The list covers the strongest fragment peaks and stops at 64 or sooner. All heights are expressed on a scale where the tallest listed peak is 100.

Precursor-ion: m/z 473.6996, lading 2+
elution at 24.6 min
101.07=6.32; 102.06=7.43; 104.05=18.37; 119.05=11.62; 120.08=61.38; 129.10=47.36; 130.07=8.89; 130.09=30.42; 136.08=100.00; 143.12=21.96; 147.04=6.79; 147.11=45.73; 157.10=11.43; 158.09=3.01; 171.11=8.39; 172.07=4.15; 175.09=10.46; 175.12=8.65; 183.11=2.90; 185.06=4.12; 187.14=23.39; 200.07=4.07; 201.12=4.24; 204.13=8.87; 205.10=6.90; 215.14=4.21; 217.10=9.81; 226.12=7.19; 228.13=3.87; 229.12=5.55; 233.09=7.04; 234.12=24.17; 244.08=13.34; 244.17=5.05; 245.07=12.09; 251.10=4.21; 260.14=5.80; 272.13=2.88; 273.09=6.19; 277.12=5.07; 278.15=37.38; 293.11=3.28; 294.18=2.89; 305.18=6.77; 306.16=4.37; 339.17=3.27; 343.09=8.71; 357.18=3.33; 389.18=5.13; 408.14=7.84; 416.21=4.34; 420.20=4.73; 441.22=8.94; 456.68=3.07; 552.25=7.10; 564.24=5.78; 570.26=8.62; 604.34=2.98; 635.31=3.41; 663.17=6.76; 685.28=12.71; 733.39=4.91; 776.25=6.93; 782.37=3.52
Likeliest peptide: NFDEYMK
Est. probability: 0.99
Runners-up: none
Molecular formula: C42H59N9O14S
Bond coverage: 5 of 6
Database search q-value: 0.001
Observed mass: 945.385 Da
Residues the ladder does not order: N1-F2
What each peak is: 102.06 imm E, 104.05 imm M, 120.08 imm F, 129.10 y1-H2O, 130.09 y1-NH3, 136.08 imm Y, 147.11 y1, 234.12 a2, 245.07 int. DE, 260.14 y2-H2O, 277.12 y4-NH3 2+, 278.15 y2, 293.11 int. EY, 408.14 int. DEY, 441.22 y3, 552.25 y4-H2O, 570.26 y4, 685.28 y5

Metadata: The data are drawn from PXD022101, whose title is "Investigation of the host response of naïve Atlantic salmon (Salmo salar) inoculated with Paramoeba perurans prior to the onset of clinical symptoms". Species sampled: Salmo salar. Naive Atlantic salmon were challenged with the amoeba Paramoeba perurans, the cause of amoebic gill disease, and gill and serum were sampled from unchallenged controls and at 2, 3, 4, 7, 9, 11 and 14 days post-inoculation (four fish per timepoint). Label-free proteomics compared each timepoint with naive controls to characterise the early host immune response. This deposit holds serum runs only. Experimental condition: material: blood serum. The peptides result from digestion with trypsin. Fragmentation: HCD; instrument: Q Exactive.